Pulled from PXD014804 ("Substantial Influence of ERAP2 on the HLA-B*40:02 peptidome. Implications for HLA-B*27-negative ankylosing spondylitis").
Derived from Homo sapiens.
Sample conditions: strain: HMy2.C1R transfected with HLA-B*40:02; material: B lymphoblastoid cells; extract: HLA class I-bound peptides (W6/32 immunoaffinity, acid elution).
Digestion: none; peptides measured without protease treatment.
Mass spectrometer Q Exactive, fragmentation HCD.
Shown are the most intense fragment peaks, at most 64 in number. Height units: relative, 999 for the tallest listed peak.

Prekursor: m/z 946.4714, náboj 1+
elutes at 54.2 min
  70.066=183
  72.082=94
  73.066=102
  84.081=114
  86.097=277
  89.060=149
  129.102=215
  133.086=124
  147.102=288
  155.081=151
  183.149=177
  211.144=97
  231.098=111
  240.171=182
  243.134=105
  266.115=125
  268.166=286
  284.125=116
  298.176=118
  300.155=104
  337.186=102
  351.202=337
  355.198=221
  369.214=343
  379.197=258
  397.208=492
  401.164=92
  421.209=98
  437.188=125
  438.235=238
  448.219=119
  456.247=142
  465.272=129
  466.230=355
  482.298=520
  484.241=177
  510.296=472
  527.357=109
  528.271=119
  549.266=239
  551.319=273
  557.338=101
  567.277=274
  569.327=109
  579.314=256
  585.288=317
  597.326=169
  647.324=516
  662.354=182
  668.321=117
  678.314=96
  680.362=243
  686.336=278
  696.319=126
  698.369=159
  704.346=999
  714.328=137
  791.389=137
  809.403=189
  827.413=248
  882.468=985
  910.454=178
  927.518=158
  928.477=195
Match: IEGPLSTET
ID confidence: 0.99
Next best: n/a
Modifications: none
Formula: C40H67N9O17
Monoisotopic mass: 945.4655 Da
Cleavages seen: 7 of 8
From protein: Proteasome subunit beta type-4 (PSMB4, P28070)
Measured neutral mass: 945.464 Da
Order not shown by the fragments: I1-E2
Assignments: 704.346 -> y7 | 482.298 -> a5 | 647.324 -> y6 | 397.208 -> b4 | 510.296 -> b5 | 369.214 -> a4 | 268.166 -> int GPL | 686.336 -> y7-H2O | 86.097 -> imm L/I | 379.197 -> b4-H2O | 579.314 -> b6-H2O | 827.413 -> b8 | 680.362 -> b7-H2O | 355.198 -> int GPLS | 809.403 -> b8-H2O | 70.066 -> imm P | 597.326 -> b6 | 698.369 -> b7 | 437.188 -> y4 | 266.115 -> int EGP-H2O | 528.271 -> int PLSTE | 298.176 -> int PLS | 284.125 -> int EGP | 231.098 -> y2-H2O | 569.327 -> a6 | 243.134 -> b2 | 300.155 -> b3